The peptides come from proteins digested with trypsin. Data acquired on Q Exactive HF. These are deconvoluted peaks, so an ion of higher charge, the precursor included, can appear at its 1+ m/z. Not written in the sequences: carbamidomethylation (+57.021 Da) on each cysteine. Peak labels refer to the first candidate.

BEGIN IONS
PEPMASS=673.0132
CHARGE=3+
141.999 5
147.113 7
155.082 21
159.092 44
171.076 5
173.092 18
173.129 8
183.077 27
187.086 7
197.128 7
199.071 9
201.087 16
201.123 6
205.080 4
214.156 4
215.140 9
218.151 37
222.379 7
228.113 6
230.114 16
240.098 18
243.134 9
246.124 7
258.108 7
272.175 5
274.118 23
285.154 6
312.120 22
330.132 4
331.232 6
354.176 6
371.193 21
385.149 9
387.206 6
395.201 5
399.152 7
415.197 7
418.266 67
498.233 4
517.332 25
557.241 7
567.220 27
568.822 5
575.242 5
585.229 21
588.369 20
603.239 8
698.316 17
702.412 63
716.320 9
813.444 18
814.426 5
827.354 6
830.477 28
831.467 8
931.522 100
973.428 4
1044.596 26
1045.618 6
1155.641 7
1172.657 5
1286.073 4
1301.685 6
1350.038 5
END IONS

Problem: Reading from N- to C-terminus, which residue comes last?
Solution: That is lysine (K).

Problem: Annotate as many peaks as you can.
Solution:
147.113  y1
218.151  y2
331.232  y3
418.266  y4
517.332  y5
588.369  y6
702.412  y7
830.477  y8
931.522  y9
1044.596  y10
1172.657  y11
1301.685  y12
201.087  b2
330.132  b3
603.239  b5
716.320  b6
973.428  b8
201.123  y2-NH3
813.444  y8-NH3
1155.641  y11-NH3
183.077  b2-H2O
312.120  b3-H2O
399.152  b4-H2O
585.229  b5-H2O
698.316  b6-H2O
827.354  b7-H2O
173.092  a2
575.242  a5
197.128  int. LT-H2O
215.140  int. LT
230.114  int. TQ
240.098  int. EQ-H2O
243.134  int. LE
246.124  int. SW-CO
258.108  int. EQ
274.118  int. SW
285.154  int. NAV
371.193  int. LEQ
159.092  imm. W

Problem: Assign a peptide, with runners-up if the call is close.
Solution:
  EAESWLEQLTQNAVSIAK	confident

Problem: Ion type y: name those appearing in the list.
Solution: y1, y2, y3, y4, y5, y6, y7, y8, y9, y10, y11 and y12.